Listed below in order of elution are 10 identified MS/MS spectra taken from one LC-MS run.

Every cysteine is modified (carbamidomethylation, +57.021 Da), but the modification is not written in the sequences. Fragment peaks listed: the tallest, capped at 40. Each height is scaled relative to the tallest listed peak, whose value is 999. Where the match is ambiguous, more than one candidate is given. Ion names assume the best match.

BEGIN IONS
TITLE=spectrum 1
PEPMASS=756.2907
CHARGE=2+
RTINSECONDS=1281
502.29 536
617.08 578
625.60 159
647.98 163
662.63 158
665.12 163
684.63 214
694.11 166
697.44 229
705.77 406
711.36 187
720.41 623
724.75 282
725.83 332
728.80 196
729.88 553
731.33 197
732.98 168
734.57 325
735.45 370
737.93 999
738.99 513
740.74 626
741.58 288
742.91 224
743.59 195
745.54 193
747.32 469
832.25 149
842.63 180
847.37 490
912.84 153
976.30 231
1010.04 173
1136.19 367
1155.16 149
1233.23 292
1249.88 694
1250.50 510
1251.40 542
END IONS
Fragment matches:
m/z 502.29: y4
m/z 617.08: y5
m/z 847.37: y7
m/z 976.30: y8
m/z 1136.19: y9
m/z 1250.50: y10
m/z 625.60: y10++
m/z 705.77: y11++
m/z 665.12: b5
m/z 1010.04: b8
m/z 647.98: b5-NH3
m/z 747.32: precursor-H2O++
Best match: TCNCETEDYGEK(+6.02) - 99%

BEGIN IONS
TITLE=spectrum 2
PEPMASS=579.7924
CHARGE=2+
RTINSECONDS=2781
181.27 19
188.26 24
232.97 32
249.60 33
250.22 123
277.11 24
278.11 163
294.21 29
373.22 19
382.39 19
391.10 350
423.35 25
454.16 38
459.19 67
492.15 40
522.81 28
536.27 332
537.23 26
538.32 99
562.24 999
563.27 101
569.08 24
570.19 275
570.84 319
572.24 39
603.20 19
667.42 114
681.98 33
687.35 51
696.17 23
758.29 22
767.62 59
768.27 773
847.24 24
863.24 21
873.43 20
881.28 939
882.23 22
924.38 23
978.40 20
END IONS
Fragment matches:
m/z 181.27: y1
m/z 294.21: y2
m/z 423.35: y3
m/z 538.32: y4
m/z 667.42: y5
m/z 768.27: y6
m/z 881.28: y7
m/z 522.81: y8++
m/z 278.11: b2
m/z 391.10: b3
m/z 492.15: b4
m/z 978.40: b8
m/z 277.11: y2-NH3
m/z 373.22: b3-H2O
m/z 603.20: b5-H2O
m/z 847.24: b7-H2O
m/z 250.22: a2
m/z 570.84: precursor-H2O++
m/z 882.23: y7 M+1
Best match: NYITEDELR(+6.02) - 99%

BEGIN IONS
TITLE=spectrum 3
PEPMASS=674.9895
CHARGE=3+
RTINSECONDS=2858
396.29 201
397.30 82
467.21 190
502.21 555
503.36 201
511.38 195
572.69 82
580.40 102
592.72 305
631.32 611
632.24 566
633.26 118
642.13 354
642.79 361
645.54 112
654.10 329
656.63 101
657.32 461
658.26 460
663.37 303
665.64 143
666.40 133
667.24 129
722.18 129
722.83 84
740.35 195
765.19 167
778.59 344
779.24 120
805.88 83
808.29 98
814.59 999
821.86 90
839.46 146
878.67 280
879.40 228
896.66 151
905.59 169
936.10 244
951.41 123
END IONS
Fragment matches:
m/z 396.29: y3
m/z 467.21: y4
m/z 580.40: y5
m/z 740.35: y6
m/z 839.46: y7
m/z 905.59: y15++
m/z 511.38: b9++
m/z 592.72: b10++
m/z 642.79: b11++
m/z 779.24: b13++
m/z 814.59: b14++
m/z 936.10: b16++
m/z 502.21: y8++ or b9-H2O++
Best match: NVDK(+6.02)NDEAEYVCIAENK(+6.02) - 99%

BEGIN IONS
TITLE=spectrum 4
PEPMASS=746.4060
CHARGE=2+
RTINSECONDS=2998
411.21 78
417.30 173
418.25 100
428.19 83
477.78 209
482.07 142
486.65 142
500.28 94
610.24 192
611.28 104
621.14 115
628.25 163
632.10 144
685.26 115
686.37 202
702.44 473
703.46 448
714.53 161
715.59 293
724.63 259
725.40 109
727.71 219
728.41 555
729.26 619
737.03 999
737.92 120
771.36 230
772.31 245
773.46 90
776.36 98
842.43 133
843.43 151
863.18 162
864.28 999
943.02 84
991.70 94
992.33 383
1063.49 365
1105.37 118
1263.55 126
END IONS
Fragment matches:
m/z 864.28: y8
m/z 992.33: y9
m/z 1063.49: y10
m/z 1263.55: y12
m/z 500.28: b5
m/z 628.25: b6
m/z 411.21: b4-H2O
m/z 482.07: b5-H2O
m/z 610.24: b6-H2O
m/z 737.03: precursor-H2O++
Best match: VETVAQPAESLVDK(+6.02) - 90%

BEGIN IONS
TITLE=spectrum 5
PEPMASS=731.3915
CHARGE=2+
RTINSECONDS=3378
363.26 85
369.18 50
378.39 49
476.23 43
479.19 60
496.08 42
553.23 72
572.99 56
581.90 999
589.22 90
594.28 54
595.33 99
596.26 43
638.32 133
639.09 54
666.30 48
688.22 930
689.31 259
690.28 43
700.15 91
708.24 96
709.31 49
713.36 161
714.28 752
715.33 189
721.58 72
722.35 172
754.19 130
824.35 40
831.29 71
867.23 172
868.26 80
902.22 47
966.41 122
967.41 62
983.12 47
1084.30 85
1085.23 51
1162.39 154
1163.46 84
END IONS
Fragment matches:
m/z 479.19: y4
m/z 594.28: y5
m/z 754.19: y6
m/z 867.23: y7
m/z 966.41: y8
m/z 1162.39: y10
m/z 581.90: y10++
m/z 638.32: y11++
m/z 496.08: b5
m/z 595.33: b6
m/z 708.24: b7
m/z 983.12: b9
m/z 1084.30: b10
m/z 722.35: precursor-H2O++
m/z 596.26: b6 M+1
m/z 709.31: b7 M+1
m/z 967.41: y8 M+1
m/z 1085.23: b10 M+1
Best match: ADIPVVICDTPQK(+6.02) - 99%

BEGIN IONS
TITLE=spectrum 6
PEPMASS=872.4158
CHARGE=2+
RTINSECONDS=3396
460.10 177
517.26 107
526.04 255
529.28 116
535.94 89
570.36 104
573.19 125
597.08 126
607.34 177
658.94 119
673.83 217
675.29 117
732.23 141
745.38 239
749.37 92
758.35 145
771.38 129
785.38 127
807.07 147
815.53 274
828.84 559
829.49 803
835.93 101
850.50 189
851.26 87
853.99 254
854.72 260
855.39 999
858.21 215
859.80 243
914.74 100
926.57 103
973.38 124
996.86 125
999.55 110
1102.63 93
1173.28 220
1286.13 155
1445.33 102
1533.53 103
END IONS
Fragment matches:
m/z 573.19: y4
m/z 745.38: y6
m/z 973.38: y8
m/z 1102.63: y9
m/z 1173.28: y10
m/z 1533.53: y13
m/z 771.38: b7
m/z 999.55: b9
m/z 858.21: y7 or a8
Best match: LPACEAEDLATYEQK(+6.02) - 99%

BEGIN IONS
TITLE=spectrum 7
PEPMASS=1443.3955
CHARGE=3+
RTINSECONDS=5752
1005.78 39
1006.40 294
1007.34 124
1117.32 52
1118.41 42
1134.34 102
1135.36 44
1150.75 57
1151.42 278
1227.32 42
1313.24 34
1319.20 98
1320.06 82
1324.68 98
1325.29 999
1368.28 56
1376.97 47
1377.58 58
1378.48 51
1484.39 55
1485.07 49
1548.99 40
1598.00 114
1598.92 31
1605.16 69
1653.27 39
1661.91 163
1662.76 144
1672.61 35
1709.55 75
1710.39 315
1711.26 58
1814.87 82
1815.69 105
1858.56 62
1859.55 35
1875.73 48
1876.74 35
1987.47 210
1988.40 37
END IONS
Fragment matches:
m/z 1006.40: y10
m/z 1134.34: y11
m/z 1377.58: y13
m/z 1875.73: y18
m/z 1151.42: y22++
m/z 1814.87: y34++
m/z 1858.56: y35++
m/z 1987.47: y37++
m/z 1325.29: y37+++
m/z 1227.32: b22++
m/z 1598.00: b29++
m/z 1661.91: b30++
m/z 1710.39: b31++
m/z 1319.20: y37-H2O+++ or y37-NH3+++
m/z 1135.36: y11 M+1
m/z 1378.48: y13 M+1
m/z 1876.74: y18 M+1
Best match: LLEPCSPIPILTDAHELQPQAEGIQEAGWQPEAGTEALGR(+6.02) - 90%

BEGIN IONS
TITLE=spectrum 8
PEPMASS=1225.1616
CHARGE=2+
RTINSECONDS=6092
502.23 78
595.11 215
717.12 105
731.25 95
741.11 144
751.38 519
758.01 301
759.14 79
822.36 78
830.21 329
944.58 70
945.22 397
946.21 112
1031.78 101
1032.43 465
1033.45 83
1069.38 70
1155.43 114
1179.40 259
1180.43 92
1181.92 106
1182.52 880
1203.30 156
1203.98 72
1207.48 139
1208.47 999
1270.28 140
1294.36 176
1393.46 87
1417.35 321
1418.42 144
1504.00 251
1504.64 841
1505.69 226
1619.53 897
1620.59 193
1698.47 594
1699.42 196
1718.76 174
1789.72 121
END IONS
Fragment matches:
m/z 751.38: y7
m/z 822.36: y8
m/z 1032.43: y10
m/z 1179.40: y11
m/z 1294.36: y12
m/z 1504.64: y14
m/z 1619.53: y15
m/z 1718.76: y16
m/z 1789.72: y17
m/z 731.25: b8
m/z 830.21: b9
m/z 945.22: b10
m/z 1155.43: b12
m/z 1270.28: b13
m/z 1417.35: b14
m/z 1698.47: b17
m/z 946.21: b10 M+1
m/z 1033.45: y10 M+1
m/z 1180.43: y11 M+1
m/z 1418.42: b14 M+1
m/z 1505.69: y14 M+1
m/z 1620.59: y15 M+1
m/z 1699.42: b17 M+1
Best match: IAAFADAAVDPIDFPLAPAYAVPK(+6.02) - 90%

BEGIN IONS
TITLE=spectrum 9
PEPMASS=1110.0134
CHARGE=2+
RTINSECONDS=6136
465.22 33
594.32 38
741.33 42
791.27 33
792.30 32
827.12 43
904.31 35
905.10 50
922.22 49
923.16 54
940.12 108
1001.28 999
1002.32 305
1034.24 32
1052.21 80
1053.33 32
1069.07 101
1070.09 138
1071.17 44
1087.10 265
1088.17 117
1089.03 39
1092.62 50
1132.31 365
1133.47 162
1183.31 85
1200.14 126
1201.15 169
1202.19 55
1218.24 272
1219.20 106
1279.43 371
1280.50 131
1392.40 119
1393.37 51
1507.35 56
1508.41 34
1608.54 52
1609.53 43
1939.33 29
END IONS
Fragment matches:
m/z 465.22: y4
m/z 741.33: y6
m/z 904.31: y7
m/z 1001.28: y8
m/z 1132.31: y9
m/z 1279.43: y10
m/z 1392.40: y11
m/z 1608.54: y13
m/z 827.12: b7
m/z 940.12: b8
m/z 1087.10: b9
m/z 1218.24: b10
m/z 922.22: b8-H2O
m/z 923.16: b8-NH3
m/z 1069.07: b9-H2O
m/z 1070.09: b9-NH3
m/z 1200.14: b10-H2O
m/z 1201.15: b10-NH3
m/z 1002.32: y8 M+1
m/z 1071.17: b9-NH3 M+1
m/z 1088.17: b9 M+1
m/z 1133.47: y9 M+1
m/z 1202.19: b10-NH3 M+1
m/z 1219.20: b10 M+1
m/z 1280.50: y10 M+1
m/z 1393.37: y11 M+1
m/z 1609.53: y13 M+1
Best match: MSNYDTDLFMPYFEAIQK(+6.02) - 99%

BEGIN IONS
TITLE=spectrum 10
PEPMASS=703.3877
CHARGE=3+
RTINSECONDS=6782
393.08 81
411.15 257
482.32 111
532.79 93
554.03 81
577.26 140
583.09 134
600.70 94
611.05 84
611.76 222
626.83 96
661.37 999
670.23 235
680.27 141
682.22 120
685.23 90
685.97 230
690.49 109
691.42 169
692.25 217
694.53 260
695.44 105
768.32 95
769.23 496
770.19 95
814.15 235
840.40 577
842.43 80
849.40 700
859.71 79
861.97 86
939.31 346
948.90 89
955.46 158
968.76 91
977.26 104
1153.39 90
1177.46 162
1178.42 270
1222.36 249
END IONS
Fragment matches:
m/z 411.15: y3
m/z 482.32: y4
m/z 769.23: y7
m/z 955.46: y9
m/z 948.90: y18++
m/z 682.22: b6
m/z 1153.39: b11
m/z 577.26: b11++
m/z 670.23: b13++
m/z 814.15: b16++
m/z 849.40: b17++
m/z 393.08: y3-H2O
m/z 680.27: y6-H2O
m/z 939.31: y18-H2O++
m/z 532.79: b10-H2O++
m/z 611.76: b12-H2O++
m/z 661.37: b13-H2O++
m/z 840.40: b17-H2O++
m/z 583.09: y5 or b5
m/z 770.19: y7 M+1
Best match: LVLEQVVTSIASVADTAEEK(+6.02) - 90%

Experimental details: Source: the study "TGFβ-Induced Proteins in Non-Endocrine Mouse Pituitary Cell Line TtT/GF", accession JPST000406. Organism(s): Mus musculus. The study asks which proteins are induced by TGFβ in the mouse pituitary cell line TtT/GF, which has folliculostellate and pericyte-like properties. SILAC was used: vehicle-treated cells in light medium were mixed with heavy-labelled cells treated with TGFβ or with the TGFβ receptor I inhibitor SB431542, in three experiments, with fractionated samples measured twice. Conditions of this sample: strain: TtT/GF; material: cultured cells; silac mix: vehicle (light) and TGFβ (heavy); fraction: fraction 2. The protein sample was treated with trypsin for digestion. Note that the instrument was LTQ Orbitrap. Expect fragment mass errors of up to 0.5 m/z.